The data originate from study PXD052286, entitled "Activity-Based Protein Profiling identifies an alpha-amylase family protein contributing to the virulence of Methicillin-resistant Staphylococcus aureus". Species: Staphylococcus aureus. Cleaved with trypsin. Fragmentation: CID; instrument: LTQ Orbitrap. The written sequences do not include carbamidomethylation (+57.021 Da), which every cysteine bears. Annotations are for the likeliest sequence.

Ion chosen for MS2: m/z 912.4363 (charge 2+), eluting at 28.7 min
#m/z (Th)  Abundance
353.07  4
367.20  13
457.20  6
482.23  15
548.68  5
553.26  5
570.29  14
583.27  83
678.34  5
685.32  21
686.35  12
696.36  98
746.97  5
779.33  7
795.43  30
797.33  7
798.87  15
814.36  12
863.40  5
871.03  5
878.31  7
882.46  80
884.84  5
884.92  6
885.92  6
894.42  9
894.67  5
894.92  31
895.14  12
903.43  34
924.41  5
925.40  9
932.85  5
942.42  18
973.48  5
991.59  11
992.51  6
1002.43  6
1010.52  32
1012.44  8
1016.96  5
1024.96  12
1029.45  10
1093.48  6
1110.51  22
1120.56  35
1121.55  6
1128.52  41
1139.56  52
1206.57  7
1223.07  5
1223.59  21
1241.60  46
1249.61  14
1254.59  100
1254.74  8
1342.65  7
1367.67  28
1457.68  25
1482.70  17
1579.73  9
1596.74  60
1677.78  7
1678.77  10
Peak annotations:
- 367.20: y3+
- 482.23: y4+
- 583.27: y5+
- 696.36: y6+
- 795.43: y7+
- 882.46: y8+
- 1010.52: y9+
- 1139.56: y10+
- 1254.59: y11+
- 1367.67: y12+
- 1482.70: y13+
- 1596.74: y14+
- 798.87: y14++
- 457.20: b4+
- 570.29: b5+
- 685.32: b6+
- 814.36: b7+
- 942.42: b8+
- 1029.45: b9+
- 1128.52: b10+
- 1241.60: b11+
- 1342.65: b12+
- 1457.68: b13+
- 678.34: y6-H2O+
- 992.51: y9-H2O+
- 1121.55: y10-H2O+
- 1579.73: y14-NH3+
- 553.26: b5-NH3+
- 797.33: b7-NH3+
- 924.41: b8-H2O+
- 925.40: b8-NH3+
- 1110.51: b10-H2O+
- 1223.59: b11-H2O+
- 903.43: parent-H2O++
ID: VQNDLDEQSVITDGYK
Reliability: almost certain
PTMs: none
Mass error: -0.2 ppm
Explained intensity: 78%
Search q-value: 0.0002
Observed mass: 1822.858 Da
Residues whose order the peaks leave open: V1-Q2, G14-K16